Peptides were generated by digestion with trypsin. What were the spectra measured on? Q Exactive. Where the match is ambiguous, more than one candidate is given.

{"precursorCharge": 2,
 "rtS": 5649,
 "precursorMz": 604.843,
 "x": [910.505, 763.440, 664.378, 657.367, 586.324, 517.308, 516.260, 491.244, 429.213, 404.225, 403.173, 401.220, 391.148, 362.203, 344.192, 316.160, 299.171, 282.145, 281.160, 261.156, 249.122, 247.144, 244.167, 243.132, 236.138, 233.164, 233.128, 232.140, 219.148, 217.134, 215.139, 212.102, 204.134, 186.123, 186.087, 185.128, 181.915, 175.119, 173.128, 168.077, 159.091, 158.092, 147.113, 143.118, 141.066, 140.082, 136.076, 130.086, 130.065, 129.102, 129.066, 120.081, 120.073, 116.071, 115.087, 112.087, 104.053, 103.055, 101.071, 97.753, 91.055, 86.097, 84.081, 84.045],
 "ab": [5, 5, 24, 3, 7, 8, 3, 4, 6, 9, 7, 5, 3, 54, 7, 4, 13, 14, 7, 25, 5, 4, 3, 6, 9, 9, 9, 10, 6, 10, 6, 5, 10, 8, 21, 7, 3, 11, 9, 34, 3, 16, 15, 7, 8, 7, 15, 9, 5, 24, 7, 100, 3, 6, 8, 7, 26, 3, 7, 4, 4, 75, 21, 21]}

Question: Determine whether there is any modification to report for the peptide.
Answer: None.

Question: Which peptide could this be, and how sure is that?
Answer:
- QGIFVFIATGR 99%

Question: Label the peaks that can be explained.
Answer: [(84.045, "Q-NH3 immonium"), (86.097, "L/I immonium"), (101.071, "a1"), (112.087, "R-NH3 immonium"), (120.081, "F immonium"), (158.092, "a2"), (168.077, "b2-H2O"), (175.119, "y1"), (185.128, "internal IA"), (186.087, "b2"), (219.148, "internal FV-CO"), (232.140, "y2"), (247.144, "internal FV"), (281.160, "b3-H2O"), (282.145, "b3-NH3"), (299.171, "b3"), (316.160, "y3-NH3"), (404.225, "y4"), (429.213, "b4-NH3"), (517.308, "y5"), (664.378, "y6"), (763.440, "y7"), (910.505, "y8")]